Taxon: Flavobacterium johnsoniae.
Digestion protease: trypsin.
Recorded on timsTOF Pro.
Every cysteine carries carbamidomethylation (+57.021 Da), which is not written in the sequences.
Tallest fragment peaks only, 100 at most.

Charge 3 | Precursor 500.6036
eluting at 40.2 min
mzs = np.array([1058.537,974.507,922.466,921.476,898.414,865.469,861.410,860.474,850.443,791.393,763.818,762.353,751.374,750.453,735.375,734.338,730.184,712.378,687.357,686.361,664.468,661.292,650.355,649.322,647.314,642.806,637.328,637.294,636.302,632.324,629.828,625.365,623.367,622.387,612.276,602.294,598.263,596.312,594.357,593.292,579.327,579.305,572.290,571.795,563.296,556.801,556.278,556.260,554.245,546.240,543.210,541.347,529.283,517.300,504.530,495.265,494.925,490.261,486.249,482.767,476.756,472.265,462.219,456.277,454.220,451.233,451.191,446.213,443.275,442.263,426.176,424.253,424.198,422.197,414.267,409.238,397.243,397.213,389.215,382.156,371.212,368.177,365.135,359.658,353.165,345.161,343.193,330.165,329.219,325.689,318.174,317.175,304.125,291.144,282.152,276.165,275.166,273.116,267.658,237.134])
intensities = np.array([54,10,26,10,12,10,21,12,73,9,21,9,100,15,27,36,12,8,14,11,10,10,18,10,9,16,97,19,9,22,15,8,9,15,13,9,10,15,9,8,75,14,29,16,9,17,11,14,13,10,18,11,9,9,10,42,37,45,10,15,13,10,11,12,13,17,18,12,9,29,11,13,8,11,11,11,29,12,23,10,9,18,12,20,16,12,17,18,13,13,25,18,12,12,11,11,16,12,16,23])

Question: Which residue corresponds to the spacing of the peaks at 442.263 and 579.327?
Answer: The gap is 137.064, which matches histidine (H), residue mass 137.059.

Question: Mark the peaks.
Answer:
* 389.215 = y3 +VDR
* 490.261 = y4 +T
* 637.328 = y5 +F
* 751.374 = y6 +N
* 850.443 = y7 +V
* 921.476 = y8 +A
* 1058.537 = y9 +H
* 579.305 = y10^2 +V
* 686.361 = y12^2 +VD
* 343.193 = b3 +KVD
* 442.263 = b4 +V
* 579.327 = b5 +H
* 650.355 = b6 +A
* 325.689 = b6^2
* 273.116 = y2-17
* 734.338 = y6-17
* 424.253 = b4-18
* 317.175 = b6-17^2
* 494.925 = precursor-17^3

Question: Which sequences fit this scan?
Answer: KVDVHAVNFTVDR (prob. 99%)

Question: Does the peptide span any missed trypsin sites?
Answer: 1 (after K1).